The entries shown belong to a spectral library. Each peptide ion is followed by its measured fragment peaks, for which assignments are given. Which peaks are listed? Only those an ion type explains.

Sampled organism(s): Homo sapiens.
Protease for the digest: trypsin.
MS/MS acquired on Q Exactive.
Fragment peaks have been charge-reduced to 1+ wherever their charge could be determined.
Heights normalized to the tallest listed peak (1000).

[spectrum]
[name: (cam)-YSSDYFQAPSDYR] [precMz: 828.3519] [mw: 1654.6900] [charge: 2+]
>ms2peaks
120.081 38 Imm-F, 136.076 139 Imm-Y, 175.119 80 y1
193.097 1000 a1, 280.130 116 a2, 290.112 74 b2-18
308.123 136 b2, 338.182 616 y2, 347.173 17 FQA internal
366.127 17 SDY internal, 492.174 31 b4-18, 510.183 303 b4
620.265 68 y5-17, 637.294 320 y5, 645.254 62 a5
673.248 29 b5, 708.332 276 y6, 818.376 25 y7-18
819.367 63 y7-17, 836.392 160 y7, 983.458 251 y8
1146.531 167 y9, 1261.554 99 y10, 1348.578 305 y11
1435.617 164 y12
Estimated confidence: 85%